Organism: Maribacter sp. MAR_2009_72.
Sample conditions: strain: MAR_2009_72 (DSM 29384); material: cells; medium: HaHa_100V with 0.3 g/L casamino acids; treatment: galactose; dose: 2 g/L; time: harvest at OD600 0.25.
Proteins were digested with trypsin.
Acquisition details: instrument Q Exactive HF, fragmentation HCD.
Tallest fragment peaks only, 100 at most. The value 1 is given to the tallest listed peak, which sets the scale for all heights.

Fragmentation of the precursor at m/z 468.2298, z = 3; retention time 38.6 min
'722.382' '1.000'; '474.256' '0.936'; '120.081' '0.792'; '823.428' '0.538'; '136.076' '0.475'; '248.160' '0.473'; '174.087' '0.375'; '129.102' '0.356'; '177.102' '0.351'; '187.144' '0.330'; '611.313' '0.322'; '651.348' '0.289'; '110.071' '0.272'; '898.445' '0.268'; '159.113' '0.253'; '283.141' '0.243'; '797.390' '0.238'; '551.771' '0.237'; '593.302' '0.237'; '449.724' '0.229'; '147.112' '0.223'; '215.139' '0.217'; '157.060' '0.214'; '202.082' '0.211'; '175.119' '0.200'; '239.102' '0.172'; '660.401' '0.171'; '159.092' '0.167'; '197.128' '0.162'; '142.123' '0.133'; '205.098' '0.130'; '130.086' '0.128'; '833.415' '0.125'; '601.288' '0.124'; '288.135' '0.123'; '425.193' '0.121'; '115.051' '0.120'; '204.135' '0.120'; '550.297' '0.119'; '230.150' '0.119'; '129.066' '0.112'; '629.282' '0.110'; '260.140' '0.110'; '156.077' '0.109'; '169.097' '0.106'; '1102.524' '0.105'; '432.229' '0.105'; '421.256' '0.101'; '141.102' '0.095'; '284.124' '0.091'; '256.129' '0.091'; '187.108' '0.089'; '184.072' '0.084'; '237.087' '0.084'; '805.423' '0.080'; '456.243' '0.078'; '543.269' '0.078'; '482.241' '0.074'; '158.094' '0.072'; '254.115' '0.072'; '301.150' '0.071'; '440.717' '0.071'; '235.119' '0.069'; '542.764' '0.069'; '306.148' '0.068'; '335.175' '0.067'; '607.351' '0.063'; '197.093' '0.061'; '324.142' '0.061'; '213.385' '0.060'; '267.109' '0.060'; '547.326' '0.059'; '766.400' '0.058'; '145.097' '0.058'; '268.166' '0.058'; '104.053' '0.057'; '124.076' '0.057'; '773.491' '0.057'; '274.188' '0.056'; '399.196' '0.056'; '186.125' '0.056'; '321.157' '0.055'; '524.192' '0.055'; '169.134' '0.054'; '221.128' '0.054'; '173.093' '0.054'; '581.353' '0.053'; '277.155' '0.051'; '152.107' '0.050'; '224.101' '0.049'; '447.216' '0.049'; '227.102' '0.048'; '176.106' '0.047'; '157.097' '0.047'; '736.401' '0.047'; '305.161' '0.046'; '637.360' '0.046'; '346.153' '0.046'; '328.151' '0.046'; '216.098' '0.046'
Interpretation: NSVGFTWHPETK
Confidence: secure, 99%
Modifications: none; Calculated monoisotopic mass: 1401.6677 Da; Precursor error: -0.1 ppm; Share of listed intensity explained: 44%; Bonds covered: 8 of 11; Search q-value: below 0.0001; Neutral mass: 1401.668 Da
What each peak is:
| m/z | ion |
|---|---|
| 147.11 | y(1) |
| 248.16 | y(2) |
| 474.26 | y(4) |
| 611.31 | y(5) |
| 797.39 | y(6) |
| 399.20 | y(6)++ |
| 898.45 | y(7) |
| 449.72 | y(7)++ |
| 1102.52 | y(9) |
| 551.77 | y(9)++ |
| 202.08 | b(2) |
| 301.15 | b(3) |
| 129.10 | y(1)-H2O |
| 130.09 | y(1)-NH3 |
| 230.15 | y(2)-H2O |
| 456.24 | y(4)-H2O |
| 593.30 | y(5)-H2O |
| 440.72 | y(7)-H2O++ |
| 542.76 | y(9)-H2O++ |
| 184.07 | b(2)-H2O |
| 283.14 | b(3)-H2O |
| 284.12 | b(3)-NH3 |
| 174.09 | a(2) |
| 328.15 | internal PET |
| 425.19 | internal TWH |
| 110.07 | Imm-H |
| 120.08 | Imm-F |
| 159.09 | Imm-W |
| 543.27 | y(9)-H2O++ 13C |